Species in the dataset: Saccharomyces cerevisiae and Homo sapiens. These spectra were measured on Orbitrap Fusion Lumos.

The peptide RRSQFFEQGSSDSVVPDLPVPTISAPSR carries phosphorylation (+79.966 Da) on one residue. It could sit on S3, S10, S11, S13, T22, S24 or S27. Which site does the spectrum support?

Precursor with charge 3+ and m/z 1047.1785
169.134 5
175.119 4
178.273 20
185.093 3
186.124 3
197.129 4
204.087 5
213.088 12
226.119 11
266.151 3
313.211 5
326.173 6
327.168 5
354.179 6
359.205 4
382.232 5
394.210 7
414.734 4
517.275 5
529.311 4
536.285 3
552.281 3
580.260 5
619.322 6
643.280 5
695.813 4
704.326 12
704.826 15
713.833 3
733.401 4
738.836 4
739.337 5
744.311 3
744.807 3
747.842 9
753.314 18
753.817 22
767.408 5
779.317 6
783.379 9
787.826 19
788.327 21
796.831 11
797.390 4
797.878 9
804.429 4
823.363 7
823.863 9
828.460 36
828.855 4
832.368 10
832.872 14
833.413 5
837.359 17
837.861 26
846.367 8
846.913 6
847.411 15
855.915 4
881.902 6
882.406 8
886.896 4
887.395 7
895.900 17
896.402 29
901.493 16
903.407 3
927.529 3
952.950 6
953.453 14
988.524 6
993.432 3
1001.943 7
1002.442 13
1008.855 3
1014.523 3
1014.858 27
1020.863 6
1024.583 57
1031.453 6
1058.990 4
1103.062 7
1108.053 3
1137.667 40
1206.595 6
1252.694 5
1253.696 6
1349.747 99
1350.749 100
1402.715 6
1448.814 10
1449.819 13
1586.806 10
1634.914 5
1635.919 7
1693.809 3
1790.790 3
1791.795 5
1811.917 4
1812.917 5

With the modification on S3 there is a fit to b8 2+ at 580.260 and b7 at 1031.453; with it on S10 there is not. S3 accounts for b8 2+ at 580.260 and b7 at 1031.453, which S11 cannot do. What is seen for b8 2+ at 580.260, b12 2+ at 753.314 and b7 at 1031.453 fits S3 and does not fit S13. S3 bears the modification, and the peptide is RRS[+79.9663]QFFEQGSSDSVVPDLPVPTISAPSR.

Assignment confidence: high, 98%
Matched peaks:
ion	m/z
y13 isotope	1350.749
y13	1349.747
y10	1024.583
y11	1137.667
y8	828.460
b15 2+ isotope	896.402
b14-H2O 2+ isotope	837.861
b12 2+ isotope	753.817
b13-H2O 2+ isotope	788.327
b13-H2O 2+	787.826
b12 2+	753.314
b15 2+	895.900
b14-H2O 2+	837.359
b12-H3PO4 2+ isotope	704.826
b17 2+ isotope	1002.442
y14 isotope	1449.819
int. PD	213.088
b12-H3PO4 2+	704.326
b13 2+	796.831
y14	1448.814
b13-H3PO4 2+	747.842
b14 2+	846.367
b15-NH3 2+	887.395
y16 isotope	1635.919
b17 2+	1001.943
int. PDL	326.173
b15-H3PO4 2+	846.913
b22-H3PO4 2+	1206.595
y12 isotope	1253.696
b7	1031.453
b17-H3PO4 2+	952.950
b15 isotope	1791.795
b8 2+	580.260
int. VP-CO	169.134
b10-H2O 2+	643.280
b2	313.211
b3-H3PO4	382.232
y5	517.275
y16	1634.914
y12	1252.694
y8 2+	414.734
y1	175.119
int. VP	197.129
b15-H2O 2+	886.896
b6-H3PO4	804.429
y3	359.205
b12-NH3 2+	744.807
b12-H2O 2+	744.311
b15	1790.790
y9	927.529
b17-NH3 2+	993.432
precursor-H3PO4 3+	1014.523
int. PS	185.093